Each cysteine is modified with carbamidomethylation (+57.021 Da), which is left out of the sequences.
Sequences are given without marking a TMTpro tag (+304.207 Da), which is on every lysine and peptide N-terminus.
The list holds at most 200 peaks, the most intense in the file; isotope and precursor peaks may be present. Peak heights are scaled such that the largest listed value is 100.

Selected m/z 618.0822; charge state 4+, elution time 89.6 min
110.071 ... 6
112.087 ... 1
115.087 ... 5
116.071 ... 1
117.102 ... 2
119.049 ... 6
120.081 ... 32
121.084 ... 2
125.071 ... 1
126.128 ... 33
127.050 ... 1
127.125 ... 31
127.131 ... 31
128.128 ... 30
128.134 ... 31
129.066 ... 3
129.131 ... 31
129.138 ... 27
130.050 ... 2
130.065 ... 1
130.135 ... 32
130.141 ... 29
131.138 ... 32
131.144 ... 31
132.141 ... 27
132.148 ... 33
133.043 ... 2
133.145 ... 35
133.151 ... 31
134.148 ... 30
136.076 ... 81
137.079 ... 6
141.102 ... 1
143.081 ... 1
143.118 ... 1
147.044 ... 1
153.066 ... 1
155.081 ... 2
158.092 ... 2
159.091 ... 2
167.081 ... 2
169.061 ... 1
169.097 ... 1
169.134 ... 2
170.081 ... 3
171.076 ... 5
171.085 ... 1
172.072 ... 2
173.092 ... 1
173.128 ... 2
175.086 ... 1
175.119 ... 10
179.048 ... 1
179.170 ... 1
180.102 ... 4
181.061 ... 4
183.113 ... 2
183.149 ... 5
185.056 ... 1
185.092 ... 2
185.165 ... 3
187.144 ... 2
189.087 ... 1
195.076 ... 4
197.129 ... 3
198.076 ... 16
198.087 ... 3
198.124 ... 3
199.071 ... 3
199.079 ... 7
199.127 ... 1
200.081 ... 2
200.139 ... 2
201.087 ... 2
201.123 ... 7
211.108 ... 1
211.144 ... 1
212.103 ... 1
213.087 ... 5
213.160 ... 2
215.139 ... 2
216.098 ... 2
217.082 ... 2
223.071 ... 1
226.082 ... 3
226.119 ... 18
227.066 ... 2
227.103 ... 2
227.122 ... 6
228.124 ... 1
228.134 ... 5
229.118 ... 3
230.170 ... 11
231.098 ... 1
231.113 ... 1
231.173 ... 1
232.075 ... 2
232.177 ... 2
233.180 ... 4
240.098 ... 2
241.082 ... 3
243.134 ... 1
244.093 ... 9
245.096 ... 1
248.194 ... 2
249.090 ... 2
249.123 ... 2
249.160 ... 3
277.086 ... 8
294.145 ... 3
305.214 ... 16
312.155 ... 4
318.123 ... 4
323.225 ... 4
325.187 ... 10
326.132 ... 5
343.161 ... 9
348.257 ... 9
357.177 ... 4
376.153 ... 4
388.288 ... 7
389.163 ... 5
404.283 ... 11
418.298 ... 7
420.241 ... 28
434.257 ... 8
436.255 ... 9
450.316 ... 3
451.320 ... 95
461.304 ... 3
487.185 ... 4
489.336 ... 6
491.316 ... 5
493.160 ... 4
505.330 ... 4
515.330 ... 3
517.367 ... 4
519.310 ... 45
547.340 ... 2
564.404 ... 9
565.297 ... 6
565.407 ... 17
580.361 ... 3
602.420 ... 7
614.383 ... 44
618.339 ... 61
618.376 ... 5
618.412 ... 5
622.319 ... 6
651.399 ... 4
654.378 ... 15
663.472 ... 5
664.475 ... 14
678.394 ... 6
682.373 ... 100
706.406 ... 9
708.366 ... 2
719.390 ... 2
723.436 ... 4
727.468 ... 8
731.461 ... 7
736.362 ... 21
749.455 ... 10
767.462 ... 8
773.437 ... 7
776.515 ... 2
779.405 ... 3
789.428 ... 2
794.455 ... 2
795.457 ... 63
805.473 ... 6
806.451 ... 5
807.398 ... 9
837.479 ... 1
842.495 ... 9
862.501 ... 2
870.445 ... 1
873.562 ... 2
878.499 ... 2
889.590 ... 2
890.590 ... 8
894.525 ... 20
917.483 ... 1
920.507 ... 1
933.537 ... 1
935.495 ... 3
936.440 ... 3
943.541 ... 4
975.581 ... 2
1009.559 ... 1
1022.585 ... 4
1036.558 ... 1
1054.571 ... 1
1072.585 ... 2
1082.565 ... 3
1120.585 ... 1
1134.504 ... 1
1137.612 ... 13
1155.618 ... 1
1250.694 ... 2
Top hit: DVYIVQDLM[+15.9949]ETDLYK [99%]
Modified residues: oxidation on M9
Theoretical neutral mass: 2468.3006 Da
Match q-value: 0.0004
Neutral mass: 2468.300 Da
Stretches of unproven order: none
Annotated peaks:
| m/z | ion |
|---|---|
| 451.320 | y1 |
| 614.383 | y2 |
| 727.468 | y3 |
| 842.495 | y4 |
| 943.541 | y5 |
| 1072.585 | y6 |
| 420.241 | b1 |
| 519.310 | b2 |
| 682.373 | b3 |
| 795.457 | b4 |
| 894.525 | b5 |
| 1022.585 | b6 |
| 1137.612 | b7 |
| 1250.694 | b8 |
| 1054.571 | y6-H2O |
| 1155.618 | y7-CH4SO |
| 1120.585 | b7-NH3 |
| 491.316 | a2 |
| 654.378 | a3 |
| 767.462 | a4 |
| 185.165 | int(IV-CO) |
| 189.087 | int(TD-CO) |
| 199.071 | int(TD-H2O) |
| 200.139 | int(VQ-CO) |
| 201.123 | int(DL-CO) |
| 213.087 | int(ET-H2O) |
| 213.160 | int(IV) |
| 216.098 | int(QD-CO) |
| 217.082 | int(TD) |
| 228.134 | int(VQ) |
| 229.118 | int(DL) |
| 231.098 | int(ET) |
| 244.093 | int(QD) |
| 249.090 | int(M[+15.9949]E-CO) |
| 277.086 | int(M[+15.9949]E) |
| 343.161 | int(VQD) |
| 357.177 | int(QDL) |
| 376.153 | int(DLM[+15.9949]) |
| 493.160 | int(M[+15.9949]ETD) |
| 136.076 | imm Y |
| 305.214 | tag ion |
| 126.128 | tag reporter |
| 127.125 | tag reporter |
| 127.131 | tag reporter |
| 128.128 | tag reporter |
| 128.134 | tag reporter |
| 129.131 | tag reporter |
| 129.138 | tag reporter |
| 130.135 | tag reporter |
| 130.141 | tag reporter |
| 131.138 | tag reporter |
| 131.144 | tag reporter |
| 132.141 | tag reporter |
| 132.148 | tag reporter |
| 133.145 | tag reporter |
| 133.151 | tag reporter |
| 134.148 | tag reporter |
| 137.079 | imm Y 13C |
| 245.096 | int(QD) 13C |
Further peaks fit a co-eluting peptide: EPLEFEQYLNLR, charge 3, m/z 619.00; its peaks: y1 175.119, y4 515.330, y5 678.394, b4 773.437, y6 806.451, b5 920.507, y7 935.495, y8 1082.565

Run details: The material is from Rattus norvegicus. The digestion used trypsin. Instrument of acquisition: Q Exactive HF.